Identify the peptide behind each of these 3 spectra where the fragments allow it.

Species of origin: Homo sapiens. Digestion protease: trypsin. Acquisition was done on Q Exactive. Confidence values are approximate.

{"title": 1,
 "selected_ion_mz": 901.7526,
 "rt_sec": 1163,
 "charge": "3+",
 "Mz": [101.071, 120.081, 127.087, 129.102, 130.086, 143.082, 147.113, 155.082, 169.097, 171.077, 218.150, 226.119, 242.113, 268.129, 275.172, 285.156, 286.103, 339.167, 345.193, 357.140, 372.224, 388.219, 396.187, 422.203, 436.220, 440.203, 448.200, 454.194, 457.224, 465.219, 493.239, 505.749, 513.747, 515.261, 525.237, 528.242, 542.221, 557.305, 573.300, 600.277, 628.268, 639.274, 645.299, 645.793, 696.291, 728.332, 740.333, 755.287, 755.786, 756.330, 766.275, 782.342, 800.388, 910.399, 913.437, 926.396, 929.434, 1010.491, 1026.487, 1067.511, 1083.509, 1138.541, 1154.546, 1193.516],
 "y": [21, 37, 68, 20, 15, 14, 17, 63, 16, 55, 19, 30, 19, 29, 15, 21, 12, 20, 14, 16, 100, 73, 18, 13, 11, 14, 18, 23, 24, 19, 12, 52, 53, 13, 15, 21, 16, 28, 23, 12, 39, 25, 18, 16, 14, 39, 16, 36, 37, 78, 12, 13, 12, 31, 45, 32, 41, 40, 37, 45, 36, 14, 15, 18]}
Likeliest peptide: GAP(+15.99)GDRGEP(+15.99)GPP(+15.99)GPAGFAGPP(+15.99)GADGQPGAK (confidence 30%)
Interpreted peaks: y4 at 372.224, b8 at 756.330, y11²⁺ at 505.749, y12 at 1067.511, y10 at 913.437, y11 at 1010.491, a8 at 728.332, internal-P(+15.99)GDRGE at 628.268, imm(F) at 120.081, b10 at 926.396, internal-GPA at 226.119, internal-P(+15.99)GP at 268.129, y6 at 557.305, y10²⁺ at 457.224, internal-PP(+15.99)GAD at 454.194, a2 at 101.071, internal-P(+15.99)GPA at 339.167, y1-H2O at 129.102, y2 at 218.150, b3 at 242.113, b13 at 1193.516, internal-P(+15.99)GPAG at 396.187, y1 at 147.113, internal-AP(+15.99)GD at 357.140, internal-P(+15.99)GADGQ at 542.221, b14²⁺ at 645.793, y1-NH3 at 130.086, y3 at 275.172, y13 at 1138.541, internal-PP(+15.99)GPAG at 493.239, y9 at 800.388, internal-P(+15.99)GD at 286.103, internal-PP(+15.99)GPA at 436.220

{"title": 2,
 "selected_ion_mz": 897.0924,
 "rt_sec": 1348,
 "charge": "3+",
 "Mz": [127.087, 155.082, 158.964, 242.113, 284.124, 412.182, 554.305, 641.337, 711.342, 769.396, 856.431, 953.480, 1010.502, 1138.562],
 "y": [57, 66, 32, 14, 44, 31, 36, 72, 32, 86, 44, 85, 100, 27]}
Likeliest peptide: GFSGLQGPP(+15.99)GPP(+15.99)GSPGEQGPSGASGPAGPR (confidence 30%)
Interpreted peaks: y12 at 1010.502, y9 at 769.396, y11 at 953.480, y7 at 641.337, internal-GP at 155.082, internal-GP-CO at 127.087, y10 at 856.431, internal-PGE at 284.124, y6 at 554.305, y16²⁺ at 711.342, internal-PGEQ at 412.182, y13 at 1138.562, internal-GSP at 242.113

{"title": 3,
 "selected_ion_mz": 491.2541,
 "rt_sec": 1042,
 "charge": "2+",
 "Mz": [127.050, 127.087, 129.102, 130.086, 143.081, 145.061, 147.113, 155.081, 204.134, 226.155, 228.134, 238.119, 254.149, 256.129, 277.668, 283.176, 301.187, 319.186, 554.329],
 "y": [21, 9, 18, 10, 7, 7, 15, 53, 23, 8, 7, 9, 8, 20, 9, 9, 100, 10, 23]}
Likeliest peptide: GDPGTPGVPGK (confidence 85%)
Interpreted peaks: y3 at 301.187, internal-PG at 155.081, y2 at 204.134, y6 at 554.329, internal-PGT at 256.129, y1-H2O at 129.102, y1 at 147.113, y1-NH3 at 130.086, y7-H2O²⁺ at 319.186, y3-H2O at 283.176, y6²⁺ at 277.668, internal-PGT-H2O at 238.119, internal-PG-CO at 127.087, internal-PGV at 254.149, a2 at 145.061